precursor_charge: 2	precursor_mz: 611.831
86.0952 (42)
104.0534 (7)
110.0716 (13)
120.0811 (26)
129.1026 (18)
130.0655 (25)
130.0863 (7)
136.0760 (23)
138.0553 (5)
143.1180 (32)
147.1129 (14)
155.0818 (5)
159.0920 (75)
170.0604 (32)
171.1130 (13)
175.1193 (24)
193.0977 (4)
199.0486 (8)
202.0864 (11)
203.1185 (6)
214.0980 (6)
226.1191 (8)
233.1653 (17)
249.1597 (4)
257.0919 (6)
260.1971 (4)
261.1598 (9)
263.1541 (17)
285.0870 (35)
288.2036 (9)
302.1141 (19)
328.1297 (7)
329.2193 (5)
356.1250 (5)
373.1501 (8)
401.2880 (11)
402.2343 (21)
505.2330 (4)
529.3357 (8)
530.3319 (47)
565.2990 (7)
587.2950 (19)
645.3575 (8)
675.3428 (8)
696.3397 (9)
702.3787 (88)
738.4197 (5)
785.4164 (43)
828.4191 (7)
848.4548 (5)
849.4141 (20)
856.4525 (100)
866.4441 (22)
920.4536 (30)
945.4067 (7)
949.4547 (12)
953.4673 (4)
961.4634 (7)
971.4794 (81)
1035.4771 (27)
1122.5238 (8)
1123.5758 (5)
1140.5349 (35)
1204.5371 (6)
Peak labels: 147.1129 [y1+ +K]; 402.2343 [y4+ +PSA]; 565.2990 [y5+ +Y]; 696.3397 [y6+ +M]; 866.4441 [y8+ +GL]; 1123.5758 [y11+ +SGI]; 129.1026 [y1-H2O+]; 130.0863 [y1-NH3+]; 849.4141 [y8-NH3+]; 226.1191 [b3-H2O+]; 86.0952 [imm L/I]; 104.0534 [imm M]; 136.0760 [imm Y]
Shortlist:
  VSGIGLMYPSAK 99%
PTMs: none
Calculated monoisotopic mass: 1221.6427 Da
Explained intensity: 17%
Cleavages seen: 6 of 11
Precursor neutral mass: 1221.647 Da
Probably mixed in: WDAM[Oxidation]GDELLR (2+, m/z 611.28): 175.1193 [y1+]; 288.2036 [y2+]; 302.1141 [b2+]; 373.1501 [b3+]; 401.2880 [y3+]; 530.3319 [y4+]; 645.3575 [y5+]; 702.3787 [y6+]; 920.4536 [y8+]; 1035.4771 [y9+]

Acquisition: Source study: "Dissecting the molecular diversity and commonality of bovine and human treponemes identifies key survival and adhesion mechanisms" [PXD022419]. The sample: organism: Treponema phagedenis; material: cell pellet. Peptides were generated by digestion with trypsin. Instrument: Q Exactive.